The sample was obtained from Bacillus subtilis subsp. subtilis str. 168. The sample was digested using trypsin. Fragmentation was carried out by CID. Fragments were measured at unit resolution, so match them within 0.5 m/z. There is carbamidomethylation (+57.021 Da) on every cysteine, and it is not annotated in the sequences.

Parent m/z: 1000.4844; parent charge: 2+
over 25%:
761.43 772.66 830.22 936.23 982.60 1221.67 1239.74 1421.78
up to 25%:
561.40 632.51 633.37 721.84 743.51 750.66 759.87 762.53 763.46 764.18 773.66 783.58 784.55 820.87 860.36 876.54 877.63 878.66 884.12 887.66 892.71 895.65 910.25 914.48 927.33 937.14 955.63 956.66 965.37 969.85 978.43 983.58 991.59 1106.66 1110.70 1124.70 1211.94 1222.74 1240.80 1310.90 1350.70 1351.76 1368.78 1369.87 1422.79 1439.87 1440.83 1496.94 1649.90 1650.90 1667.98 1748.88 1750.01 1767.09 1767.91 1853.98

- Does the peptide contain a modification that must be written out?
  None.

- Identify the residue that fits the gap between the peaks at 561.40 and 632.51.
  The distance between the peaks is 71.11, which fits the residue mass of alanine (A), 71.04.

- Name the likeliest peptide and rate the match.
  EPDDTPVRLTDEAPMVSK [secure, 99%]

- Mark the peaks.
  y5 561.40, y6 632.51, y6 isotope 633.37, y7-18 743.51, y7 761.43, y7 isotope 762.53, y14^2 772.66, y15^2 830.22, y8 876.54, y16-18^2 878.66, b16^2 884.12, y16^2 887.66, y17^2 936.23, precursor-18^2 991.59, b10-18 1106.66, b10 1124.70, b11-18 1221.67, b11-18 isotope 1222.74, b11 1239.74, b11 isotope 1240.80, b12-18 1350.70, b12 1368.78, b12 isotope 1369.87, b13-18 1421.78, b13 1439.87, b13 isotope 1440.83, b15-18 1649.90, b15 1667.98, b16-18 1748.88, b16 1767.09, b16 isotope 1767.91

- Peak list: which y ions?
  y5, y6, y7, y8, y14, y15, y16 and y17.

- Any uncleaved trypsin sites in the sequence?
  The peptide has 1, after R8.